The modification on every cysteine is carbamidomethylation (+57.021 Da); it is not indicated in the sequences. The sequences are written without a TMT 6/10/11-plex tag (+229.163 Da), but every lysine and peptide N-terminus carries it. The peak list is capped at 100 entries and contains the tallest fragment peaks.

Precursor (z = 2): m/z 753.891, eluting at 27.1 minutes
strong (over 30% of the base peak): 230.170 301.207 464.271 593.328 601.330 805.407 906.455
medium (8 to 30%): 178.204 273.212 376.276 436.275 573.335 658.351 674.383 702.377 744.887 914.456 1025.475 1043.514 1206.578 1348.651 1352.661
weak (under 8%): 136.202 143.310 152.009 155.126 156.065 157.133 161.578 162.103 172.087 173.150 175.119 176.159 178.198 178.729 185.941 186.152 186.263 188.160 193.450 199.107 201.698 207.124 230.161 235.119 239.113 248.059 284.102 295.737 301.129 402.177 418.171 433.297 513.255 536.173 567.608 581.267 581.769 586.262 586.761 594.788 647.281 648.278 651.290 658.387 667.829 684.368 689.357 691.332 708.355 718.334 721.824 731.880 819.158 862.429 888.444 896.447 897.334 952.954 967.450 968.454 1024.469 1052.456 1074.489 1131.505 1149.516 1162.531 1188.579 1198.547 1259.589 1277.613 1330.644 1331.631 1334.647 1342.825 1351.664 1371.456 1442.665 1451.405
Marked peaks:
199.107	internal TP
230.170	cleaved tag
239.113	internal HT
273.212	a1
301.129	internal YH
301.207	b1
376.276	y1
402.177	internal YHT
433.297	y2
436.275	a2
464.271	b2
513.255	y7-18^2
573.335	a3
593.328	y3
594.788	y8-18^2
601.330	b3
674.383	a4
684.368	b4-18
691.332	y4-17
702.377	b4
708.355	y4
744.887	precursor-18^2
805.407	y5
888.444	y6-18
896.447	b6-18
906.455	y6
914.456	b6
1043.514	y7
1074.489	b7
1131.505	b8
1206.578	y8
Best match: AYHTPDCGK
Reliability: 0.99
PTMs: only the fixed ones; Calculated monoisotopic mass: 1505.7702 Da; Cleavages seen: 8 of 8; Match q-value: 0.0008; Protein: Betaine--homocysteine S-methyltransferase 1 (Bhmt, O35490); Protein positions: 250-258

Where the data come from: Source species: Mus musculus. Sample details: run type: fraction series; material: liver; genotype: Hlcs floxed; time: 24 h fasted; tmt mix: eGFP-injected control and iCre-injected Hlcs liver knockout; fraction: 13. Proteolysis was carried out with trypsin. MS/MS on Orbitrap Fusion Lumos, fragmentation by HCD.